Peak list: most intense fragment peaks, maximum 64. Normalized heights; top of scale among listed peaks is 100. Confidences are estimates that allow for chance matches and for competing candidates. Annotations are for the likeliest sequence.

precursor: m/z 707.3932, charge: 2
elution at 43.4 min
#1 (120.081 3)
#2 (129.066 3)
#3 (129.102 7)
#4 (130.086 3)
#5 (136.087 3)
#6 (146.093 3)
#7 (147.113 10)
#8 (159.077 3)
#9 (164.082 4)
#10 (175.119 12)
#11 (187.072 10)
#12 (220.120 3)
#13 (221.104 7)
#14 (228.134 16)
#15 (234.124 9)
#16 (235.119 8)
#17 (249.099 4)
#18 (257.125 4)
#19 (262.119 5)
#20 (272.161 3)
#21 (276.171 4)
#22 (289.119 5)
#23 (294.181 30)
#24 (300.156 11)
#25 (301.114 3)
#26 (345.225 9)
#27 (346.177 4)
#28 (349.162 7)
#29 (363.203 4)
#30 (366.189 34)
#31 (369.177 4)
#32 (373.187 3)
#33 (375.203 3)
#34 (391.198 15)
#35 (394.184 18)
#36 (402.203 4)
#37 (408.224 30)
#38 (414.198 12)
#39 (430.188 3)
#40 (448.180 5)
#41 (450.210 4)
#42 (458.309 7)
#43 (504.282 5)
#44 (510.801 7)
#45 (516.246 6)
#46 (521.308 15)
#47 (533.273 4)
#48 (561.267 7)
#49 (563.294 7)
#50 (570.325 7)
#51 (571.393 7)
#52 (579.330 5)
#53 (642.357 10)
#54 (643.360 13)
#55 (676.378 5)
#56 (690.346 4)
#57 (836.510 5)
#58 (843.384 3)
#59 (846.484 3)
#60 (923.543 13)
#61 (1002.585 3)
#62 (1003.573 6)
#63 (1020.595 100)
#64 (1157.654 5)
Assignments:
1020.595 → y9
366.189 → a4
394.184 → b4
643.360 → y11++
923.543 → y8
175.119 → y1
345.225 → y3
458.309 → y4
571.393 → y5
563.294 → int(PSQHL)
510.801 → y9++
570.325 → y10-H2O++
1003.573 → y9-NH3
676.378 → int(PSQHLI)
836.510 → y7
1157.654 → y10
579.330 → y10++
257.125 → b3
450.210 → int(QHPS)
1002.585 → y9-H2O
843.384 → b8
129.066 → b2
Peptide call: AGQHPSQHLIGLR (secure)
PTMs: none | Formula: C61H100N22O17 | Precursor error: +5.8 ppm | Protein: Vezatin (VEZT, Q9HBM0) | Location: 247-259 | Organism: Homo sapiens | Observed mass: 1412.772 Da

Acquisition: The analysed material came from Homo sapiens. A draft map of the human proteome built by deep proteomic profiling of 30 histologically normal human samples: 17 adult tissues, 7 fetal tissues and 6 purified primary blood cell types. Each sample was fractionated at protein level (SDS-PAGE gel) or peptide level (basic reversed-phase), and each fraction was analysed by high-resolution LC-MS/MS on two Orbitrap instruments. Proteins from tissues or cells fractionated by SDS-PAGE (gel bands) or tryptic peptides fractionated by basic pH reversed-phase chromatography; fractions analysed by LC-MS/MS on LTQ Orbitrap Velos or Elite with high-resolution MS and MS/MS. The protease here was trypsin. Precursor fragmentation: HCD.